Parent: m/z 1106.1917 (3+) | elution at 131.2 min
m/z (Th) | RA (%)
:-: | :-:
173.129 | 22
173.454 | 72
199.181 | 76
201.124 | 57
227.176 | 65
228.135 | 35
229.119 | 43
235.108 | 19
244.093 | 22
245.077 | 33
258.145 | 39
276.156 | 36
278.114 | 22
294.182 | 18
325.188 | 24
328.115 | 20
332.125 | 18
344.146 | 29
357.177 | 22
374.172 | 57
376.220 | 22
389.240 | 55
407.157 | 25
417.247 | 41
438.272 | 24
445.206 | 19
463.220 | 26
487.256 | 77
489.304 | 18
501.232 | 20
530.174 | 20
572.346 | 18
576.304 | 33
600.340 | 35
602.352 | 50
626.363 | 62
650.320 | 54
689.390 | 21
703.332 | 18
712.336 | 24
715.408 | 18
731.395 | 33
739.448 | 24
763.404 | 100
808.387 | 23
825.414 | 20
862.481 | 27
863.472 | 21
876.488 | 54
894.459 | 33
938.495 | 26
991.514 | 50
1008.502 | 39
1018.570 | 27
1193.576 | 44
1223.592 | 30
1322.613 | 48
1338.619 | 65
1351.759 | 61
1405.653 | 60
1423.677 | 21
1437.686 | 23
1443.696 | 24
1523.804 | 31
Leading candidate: IPFELYIDSDETVEDLVDSQNYENVLEK
Chance of being right: 0.95
Modifications: none | Matched intensity: 47% | From protein: LytR/CpsA/Psr regulator C-terminal domain-containing protein (HMPREF0397_1146, D5RD61) | Residues: 65-92 | Species: Fusobacterium nucleatum | Precursor neutral mass: 3315.553 Da | Residues the ladder does not order: I1-E4, S9-D10, V13-L16, S19-Q20, N24-V25, E27-K28
Interpreted peaks:
b6	763.40
b4	487.26
y11	1338.62
b12-H2O	1405.65
int(PFE)	374.17
y3	389.24
b7	876.49
int(PFELY)	650.32
y5	602.35
b8	991.51
b11	1322.61
b10	1193.58
y2-H2O	258.15
y8	1008.50
y2	276.16
b5	600.34
y7	894.46
y6	731.40
y10	1223.59
int(VED)	344.15
int(NYE)	407.16
y12	1437.69
b12	1423.68
a5	572.35

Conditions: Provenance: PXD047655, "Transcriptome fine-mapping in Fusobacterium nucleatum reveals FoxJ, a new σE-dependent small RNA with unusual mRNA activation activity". Biological source: Fusobacterium nucleatum subsp. nucleatum ATCC 23726. Recorded for this sample: strain: ATCC 23726; material: cells; genome: NZ_CP028109.1. Protease used: trypsin. The fragmentation method was HCD, and the measurements were made on Orbitrap Fusion.